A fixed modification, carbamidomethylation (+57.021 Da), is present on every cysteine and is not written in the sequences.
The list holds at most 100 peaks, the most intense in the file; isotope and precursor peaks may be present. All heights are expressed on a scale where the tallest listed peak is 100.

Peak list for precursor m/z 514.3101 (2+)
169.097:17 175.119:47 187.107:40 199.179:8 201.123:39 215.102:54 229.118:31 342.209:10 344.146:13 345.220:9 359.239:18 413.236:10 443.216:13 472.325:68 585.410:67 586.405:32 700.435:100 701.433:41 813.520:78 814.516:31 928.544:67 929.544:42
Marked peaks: 175.119 [y1+], 187.107 [a2+], 201.123 [int(DL-CO)], 215.102 [b2+], 229.118 [int(DL)], 342.209 [y3-NH3+], 344.146 [int(DLD)], 359.239 [y3+], 413.236 [int(DILA)], 443.216 [b4+], 472.325 [y4+], 585.410 [y5+], 700.435 [y6+], 701.433 [y6+ M+1], 813.520 [y7+], 814.516 [y7+ M+1], 928.544 [y8+], 929.544 [y8+ M+1]
Candidates:
1. VDLDILAIR: 0.99
Modifications: none | Molecular formula: C46H82N12O14 | Theoretical neutral mass: 1026.6073 Da | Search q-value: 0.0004 | Protein: Uncharacterized protein (THAPSDRAFT_2328, B8BU19) | Residues: 371-379 | Precursor neutral mass: 1026.606 Da | Residues whose order the peaks leave open: A7-I8

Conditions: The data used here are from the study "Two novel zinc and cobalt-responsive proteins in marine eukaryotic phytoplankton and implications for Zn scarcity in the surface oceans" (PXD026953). Conditions of this sample: organism: Thalassiosira pseudonana; strain: CCMP1335; material: whole cells; treatment: cobalt added (no zinc); time: log phase; medium: EDTA-buffered trace metal seawater medium. Digestion enzyme: trypsin. The data come from Q Exactive.